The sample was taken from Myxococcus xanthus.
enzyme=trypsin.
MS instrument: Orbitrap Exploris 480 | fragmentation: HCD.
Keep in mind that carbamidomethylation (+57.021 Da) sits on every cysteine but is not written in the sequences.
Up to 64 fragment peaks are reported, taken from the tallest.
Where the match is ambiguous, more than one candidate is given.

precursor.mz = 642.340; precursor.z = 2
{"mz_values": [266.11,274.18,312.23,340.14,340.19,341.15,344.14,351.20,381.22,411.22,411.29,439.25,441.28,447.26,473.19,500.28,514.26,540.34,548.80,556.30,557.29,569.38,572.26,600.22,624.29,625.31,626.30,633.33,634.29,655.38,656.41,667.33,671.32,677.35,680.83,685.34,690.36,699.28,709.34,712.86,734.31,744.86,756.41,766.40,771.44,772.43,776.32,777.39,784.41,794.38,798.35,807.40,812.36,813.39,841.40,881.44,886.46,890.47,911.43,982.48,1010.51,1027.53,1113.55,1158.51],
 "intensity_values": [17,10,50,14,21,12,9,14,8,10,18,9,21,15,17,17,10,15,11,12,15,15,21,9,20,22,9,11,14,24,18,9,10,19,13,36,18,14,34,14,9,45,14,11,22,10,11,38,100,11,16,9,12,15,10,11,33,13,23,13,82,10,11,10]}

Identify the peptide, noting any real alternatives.
VLVVEDEPEIAA (prob. 0.99)

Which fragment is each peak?
| m/z | ion |
|---|---|
| 274.18 | y3 |
| 312.23 | b3 |
| 340.19 | int. PEI |
| 344.14 | int. VED |
| 411.29 | b4 |
| 473.19 | int. VEDE |
| 500.28 | y5 |
| 540.34 | b5 |
| 633.33 | precursor-H2O^2 |
| 655.38 | b6 |
| 756.41 | a7 |
| 766.40 | b7-H2O |
| 784.41 | b7 |
| 1010.51 | b9 |

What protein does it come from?
histidine kinase (HNV28_01545, A0A4Y6CCL2), residues 568 to 579; the same sequence is also encoded elsewhere (other genes: 1).

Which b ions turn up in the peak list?
b3, b4, b5, b6, b7 and b9.

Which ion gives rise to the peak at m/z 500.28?
m/z: 500.28 | Ion: y5 | Description: the last 5 residues (PEIAA), charge 1+

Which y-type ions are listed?
y3 and y5.